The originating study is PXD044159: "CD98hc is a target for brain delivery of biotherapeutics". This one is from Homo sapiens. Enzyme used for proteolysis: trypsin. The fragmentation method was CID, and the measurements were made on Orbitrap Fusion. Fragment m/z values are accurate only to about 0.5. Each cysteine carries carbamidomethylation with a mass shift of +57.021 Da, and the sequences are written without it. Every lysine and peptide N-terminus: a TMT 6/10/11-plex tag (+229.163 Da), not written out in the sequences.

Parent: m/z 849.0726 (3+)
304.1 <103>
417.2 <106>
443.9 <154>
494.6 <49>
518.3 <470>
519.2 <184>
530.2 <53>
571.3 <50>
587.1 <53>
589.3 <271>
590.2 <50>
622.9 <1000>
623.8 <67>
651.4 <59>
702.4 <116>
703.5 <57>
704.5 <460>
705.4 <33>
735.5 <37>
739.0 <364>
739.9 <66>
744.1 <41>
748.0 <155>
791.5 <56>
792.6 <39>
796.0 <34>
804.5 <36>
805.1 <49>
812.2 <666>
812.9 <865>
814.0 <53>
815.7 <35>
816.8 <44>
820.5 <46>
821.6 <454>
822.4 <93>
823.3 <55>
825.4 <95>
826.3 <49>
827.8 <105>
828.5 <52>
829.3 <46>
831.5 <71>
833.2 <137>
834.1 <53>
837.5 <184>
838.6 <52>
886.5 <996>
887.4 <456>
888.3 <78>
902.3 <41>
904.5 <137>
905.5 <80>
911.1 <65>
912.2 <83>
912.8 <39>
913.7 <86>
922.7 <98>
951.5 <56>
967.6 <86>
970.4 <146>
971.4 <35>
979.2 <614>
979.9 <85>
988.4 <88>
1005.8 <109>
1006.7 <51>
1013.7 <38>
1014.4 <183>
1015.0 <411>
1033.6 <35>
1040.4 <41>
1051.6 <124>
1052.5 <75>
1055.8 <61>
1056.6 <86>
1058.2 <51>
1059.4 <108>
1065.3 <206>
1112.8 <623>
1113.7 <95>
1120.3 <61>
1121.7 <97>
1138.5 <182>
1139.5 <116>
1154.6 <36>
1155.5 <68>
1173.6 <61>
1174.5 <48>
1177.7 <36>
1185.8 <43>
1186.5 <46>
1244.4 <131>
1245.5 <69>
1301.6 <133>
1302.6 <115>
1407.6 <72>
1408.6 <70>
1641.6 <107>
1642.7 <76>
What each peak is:
* 304.1 = y2 +ER
* 417.2 = y3 +I
* 518.3 = y4 +T
* 589.3 = y5 +A
* 702.4 = y6 +L
* 904.5 = y7 +W[+15.9949]
* 1051.6 = y8 +F
* 1138.5 = y9 +S
* 1301.6 = y10 +Y
* 651.4 = y10^2+
* 825.4 = b5
* 988.4 = b6 +Y
* 1059.4 = b7 +A
* 1173.6 = b8 +N
* 1244.4 = b9 +A
* 622.9 = b9^2+
* 1407.6 = b10 +Y
* 704.5 = b10^2+
* 748.0 = b11^2+ +S
* 1641.6 = b12 +F
* 821.6 = b12^2+
* 922.7 = b13^2+ +W[+15.9949]
* 979.2 = b14^2+ +L
* 1014.4 = b15^2+ +A
* 1065.3 = b16^2+ +T
* 1121.7 = b17^2+ +I
* 571.3 = y5-H2O
* 1155.5 = b8-H2O
* 739.0 = b11-H2O^2+
* 812.2 = b12-H2O^2+
* 1112.8 = b17-H2O^2+
* 519.2 = y4 isotope
* 590.2 = y5 isotope
* 703.5 = y6 isotope
* 826.3 = b5 isotope
* 905.5 = y7 isotope
* 1052.5 = y8 isotope
* 1139.5 = y9 isotope
* 1174.5 = b8 isotope
* 1245.5 = b9 isotope
* 1302.6 = y10 isotope
* 1408.6 = b10 isotope
* 1642.7 = b12 isotope
Sequences that fit:
  GTCNYYANAYSFW[+15.9949]LATIER - very likely
Modified residues: oxidation on W13 | Error: +0.5 ppm | Share of listed intensity explained: 58% | Bond coverage: 13 of 18 | Protein: Collagen alpha-1(IV) chain (COL4A1, P02462) | Species: Homo sapiens